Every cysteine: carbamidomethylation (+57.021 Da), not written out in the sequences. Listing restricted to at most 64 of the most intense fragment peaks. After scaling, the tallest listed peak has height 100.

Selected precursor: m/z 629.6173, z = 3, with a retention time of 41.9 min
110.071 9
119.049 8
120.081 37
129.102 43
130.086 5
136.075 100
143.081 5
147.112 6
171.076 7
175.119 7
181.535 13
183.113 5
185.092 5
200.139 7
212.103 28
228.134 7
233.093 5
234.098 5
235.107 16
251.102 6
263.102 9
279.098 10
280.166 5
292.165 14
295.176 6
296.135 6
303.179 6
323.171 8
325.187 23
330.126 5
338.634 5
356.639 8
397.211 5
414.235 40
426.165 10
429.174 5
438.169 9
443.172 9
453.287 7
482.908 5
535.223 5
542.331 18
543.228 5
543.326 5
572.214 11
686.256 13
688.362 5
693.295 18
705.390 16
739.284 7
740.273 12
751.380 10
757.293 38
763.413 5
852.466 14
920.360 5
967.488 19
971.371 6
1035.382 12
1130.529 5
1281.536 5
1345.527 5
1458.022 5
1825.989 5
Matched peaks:
H immonium 110.071
F immonium 120.081
Y immonium 136.075
int(NL-CO) 200.139
int(PN) 212.103
int(NL) 228.134
int(AY) 235.107
int(YD-CO) 251.102
int(DF) 263.102
int(YD) 279.098
int(YK) 292.165
b3 296.135
int(PNL) 325.187
y4-NH3 397.211
y4 414.235
int(YDF) 426.165
b4 443.172
y5 542.331
b5 572.214
b6 686.256
y6-NH3 688.362
b7-CH4SO 693.295
y6 705.390
b7-H2O 739.284
b7-NH3 740.273
b7 757.293
y7 852.466
b8 920.360
y8 967.488
b9 1035.382
b11 1345.527
Likeliest peptide: GTHM[Oxidation]ENAYDFYKPNLA
Probability: 99%
PTMs: oxidation on M4 | Error: -0.2 ppm | Explained intensity: 69% | Bond coverage: 10 of 15 | Organism: Mus musculus | Neutral mass: 1885.830 Da | Specificity: one end was not made by the enzyme | Residues whose order the peaks leave open: G1-H3, P13-A16

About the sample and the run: Sample: Mus musculus. The sample: material: liver extracellular matrix scaffold; genotype: wild type (Mfap2+/+ littermate); treatment: carbon tetrachloride (CCl4) injection; time: 8 weeks of CCl4; extract: decellularized insoluble matrix, in-solution digest. Peptides were produced with trypsin as the protease. The fragmentation method was HCD, and the measurements were made on LTQ Orbitrap Elite.